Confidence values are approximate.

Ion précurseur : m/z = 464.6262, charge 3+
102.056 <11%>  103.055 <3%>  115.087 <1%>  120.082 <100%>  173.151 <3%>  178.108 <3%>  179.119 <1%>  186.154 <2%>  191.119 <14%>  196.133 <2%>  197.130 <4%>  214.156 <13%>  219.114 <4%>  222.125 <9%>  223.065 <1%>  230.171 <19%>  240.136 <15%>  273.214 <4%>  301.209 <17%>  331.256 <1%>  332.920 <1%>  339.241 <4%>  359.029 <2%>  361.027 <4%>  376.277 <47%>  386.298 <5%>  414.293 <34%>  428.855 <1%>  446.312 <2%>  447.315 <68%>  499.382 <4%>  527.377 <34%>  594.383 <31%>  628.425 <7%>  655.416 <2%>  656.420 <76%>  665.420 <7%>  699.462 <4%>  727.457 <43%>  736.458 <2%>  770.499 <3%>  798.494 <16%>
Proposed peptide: (tmt)-ALLEAAFAK(tmt)
Certainty: 99%
Mods: a TMT 6/10/11-plex tag on the N-terminus and a TMT 6/10/11-plex tag on K9 | Share of listed intensity explained: 88% | Bonds covered: 8 of 8 | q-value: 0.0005 | Observed mass: 1390.857 Da | Residues the ladder does not order: none
Peak identities:
ion	m/z
imm. E	102.056
imm. F	120.082
int(AF-CO)	191.119
int(AF)	219.114
tag ion	230.171
a1	273.214
b1	301.209
y1	376.277
a2	386.298
b2	414.293
y2	447.315
a3	499.382
b3	527.377
y3	594.383
a4	628.425
b4	656.420
y4	665.420
a5	699.462
b5	727.457
y5	736.458
a6	770.499
b6	798.494

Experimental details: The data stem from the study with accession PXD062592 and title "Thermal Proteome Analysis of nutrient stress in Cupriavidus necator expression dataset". The sample was prepared from Cupriavidus necator H16. Sample details: strain: H16; material: cells. Peptides were generated by digestion with trypsin. The peptides were measured on Q Exactive. Multiply charged fragments may be listed at their singly charged m/z, since the data were charge-deconvoluted.